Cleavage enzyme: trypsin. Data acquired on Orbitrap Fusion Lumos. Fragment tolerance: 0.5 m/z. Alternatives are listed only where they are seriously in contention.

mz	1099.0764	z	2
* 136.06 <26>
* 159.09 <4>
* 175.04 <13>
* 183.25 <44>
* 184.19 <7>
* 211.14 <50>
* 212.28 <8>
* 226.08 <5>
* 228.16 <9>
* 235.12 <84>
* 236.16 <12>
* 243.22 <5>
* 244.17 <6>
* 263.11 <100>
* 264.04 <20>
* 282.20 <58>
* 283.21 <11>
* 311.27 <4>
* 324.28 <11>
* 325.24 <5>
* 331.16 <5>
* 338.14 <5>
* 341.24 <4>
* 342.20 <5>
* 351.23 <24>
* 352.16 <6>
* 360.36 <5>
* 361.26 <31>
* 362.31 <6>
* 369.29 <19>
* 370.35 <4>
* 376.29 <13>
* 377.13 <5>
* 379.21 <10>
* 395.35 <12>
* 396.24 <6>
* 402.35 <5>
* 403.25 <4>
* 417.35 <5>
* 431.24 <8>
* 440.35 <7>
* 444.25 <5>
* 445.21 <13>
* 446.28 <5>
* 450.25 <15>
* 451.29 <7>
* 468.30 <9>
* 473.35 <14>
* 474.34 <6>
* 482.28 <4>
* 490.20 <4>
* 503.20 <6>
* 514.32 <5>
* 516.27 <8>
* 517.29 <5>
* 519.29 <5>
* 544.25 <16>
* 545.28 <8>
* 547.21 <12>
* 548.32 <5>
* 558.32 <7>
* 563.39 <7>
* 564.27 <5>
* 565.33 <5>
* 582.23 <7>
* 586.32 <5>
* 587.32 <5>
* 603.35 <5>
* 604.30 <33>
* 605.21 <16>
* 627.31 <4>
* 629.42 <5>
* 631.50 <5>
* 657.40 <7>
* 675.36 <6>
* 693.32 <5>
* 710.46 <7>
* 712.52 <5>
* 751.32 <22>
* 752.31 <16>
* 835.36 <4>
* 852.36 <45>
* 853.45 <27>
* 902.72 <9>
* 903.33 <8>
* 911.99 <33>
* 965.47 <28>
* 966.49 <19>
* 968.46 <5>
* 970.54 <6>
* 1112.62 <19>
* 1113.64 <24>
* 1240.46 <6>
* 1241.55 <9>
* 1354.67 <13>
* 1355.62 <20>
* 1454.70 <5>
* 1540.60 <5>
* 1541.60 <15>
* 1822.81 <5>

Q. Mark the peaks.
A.
- imm W, 159.09
- y1, 175.04
- a2, 235.12
- b2, 263.11
- y2, 361.26
- y2 M+1, 362.31
- b3, 376.29
- a4, 445.21
- b4, 473.35
- y3, 490.20
- y4, 547.21
- y4 M+1, 548.32
- a5, 558.32
- b5, 586.32
- y5-NH3, 587.32
- y5, 604.30
- y5 M+1, 605.21
- a6, 629.42
- b6, 657.40
- y6, 751.32
- y7-NH3, 835.36
- y7, 852.36
- y7 M+1, 853.45
- y8, 965.47
- y8 M+1, 966.49
- y9, 1112.62
- y11, 1354.67

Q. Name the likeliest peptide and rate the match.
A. YVLPLASVNQFLTFGGEWR (very strong, 99%)

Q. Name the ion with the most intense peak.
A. At m/z 263.11 the ion is b2, which denotes the first 2 residues (YV), charge 1+.

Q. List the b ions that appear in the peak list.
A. b2, b3, b4, b5 and b6.

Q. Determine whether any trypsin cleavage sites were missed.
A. No, none.